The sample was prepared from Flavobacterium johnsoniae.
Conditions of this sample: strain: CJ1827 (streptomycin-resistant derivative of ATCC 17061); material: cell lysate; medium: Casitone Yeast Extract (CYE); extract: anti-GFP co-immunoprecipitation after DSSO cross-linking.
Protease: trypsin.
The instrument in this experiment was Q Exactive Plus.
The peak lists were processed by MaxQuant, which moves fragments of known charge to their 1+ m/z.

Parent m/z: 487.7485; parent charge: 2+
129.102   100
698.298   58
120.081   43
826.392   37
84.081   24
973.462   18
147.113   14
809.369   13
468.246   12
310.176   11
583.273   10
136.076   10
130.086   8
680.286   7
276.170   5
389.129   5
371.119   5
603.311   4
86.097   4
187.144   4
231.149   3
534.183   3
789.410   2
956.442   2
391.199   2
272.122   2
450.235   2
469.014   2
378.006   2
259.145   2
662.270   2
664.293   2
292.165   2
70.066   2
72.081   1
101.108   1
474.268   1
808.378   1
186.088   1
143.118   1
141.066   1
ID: ANSVEDALR
Reliability: strong, 90%
Formula: C39H67N13O16 | Matched intensity: 3% | Precursor neutral mass: 973.482 Da | Residues whose order the peaks leave open: A1-N2, S3-V4, D6-R9
Fragment assignments: 474.268 [y4]; 603.311 [y5]; 789.410 [y7]; 186.088 [b2]; 72.081 [V immonium]; 86.097 [L/I immonium]